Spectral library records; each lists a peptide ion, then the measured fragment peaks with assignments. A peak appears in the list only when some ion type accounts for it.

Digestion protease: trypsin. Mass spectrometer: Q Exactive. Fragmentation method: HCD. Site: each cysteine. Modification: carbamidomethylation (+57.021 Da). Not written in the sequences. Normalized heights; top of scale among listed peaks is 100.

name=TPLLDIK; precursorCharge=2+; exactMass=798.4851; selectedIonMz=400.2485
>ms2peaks
70.066, 53 imm(P)
74.060, 28 a1
84.081, 11 imm(K-NH3)
86.097, 100 imm(L/I)
129.102, 23 y1-H2O
130.086, 7 y1-NH3
147.112, 25 y1
171.112, 24 a2
181.095, 3 b2-H2O
183.148, 12 internal PL-CO
199.107, 15 b2
201.123, 9 internal LD-CO
211.143, 11 internal PL
229.118, 5 internal LD
242.184, 5 y2-H2O
260.196, 63 y2
294.180, 2 b3-H2O
312.190, 6 b3
342.201, 10 internal LLD
349.724, 47 y6^2
375.222, 5 y3
391.243, 4 p-H2O^2
439.253, 27 internal PLLD
488.307, 12 y4
540.301, 10 b5
601.389, 20 y5
698.444, 11 y6
P(correct): 0.99

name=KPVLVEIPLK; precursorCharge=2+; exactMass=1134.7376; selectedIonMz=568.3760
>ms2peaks
84.045, 12 imm(E-H2O)
84.081, 52 imm(K-NH3)
86.097, 100 imm(L/I)
102.055, 8 imm(E)
129.102, 43 y1-H2O
130.086, 16 y1-NH3
147.112, 29 y1
226.154, 7 b2
357.248, 20 y3
504.326, 11 y9^2
559.369, 9 p-H2O^2
559.866, 13 p-NH3^2
779.501, 10 b7
811.527, 12 y7
1007.645, 15 y9
P(correct): 0.99

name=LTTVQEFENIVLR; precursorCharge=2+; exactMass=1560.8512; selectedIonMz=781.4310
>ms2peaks
120.080, 37 imm(F)
175.118, 35 y1
187.143, 12 a2
197.128, 13 b2-H2O
215.138, 18 b2
288.201, 21 y2
298.174, 61 b3-H2O
316.184, 12 b3
387.267, 23 y3
397.243, 25 b4-H2O
565.302, 17 y9-H2O^2
574.307, 10 y9^2
614.396, 18 y5
743.437, 24 y6
890.504, 63 y7
1019.547, 74 y8
1129.602, 8 y9-H2O
1130.584, 18 y9-NH3
1147.604, 100 y9
1246.673, 25 y10
1347.729, 18 y11
P(correct): 0.99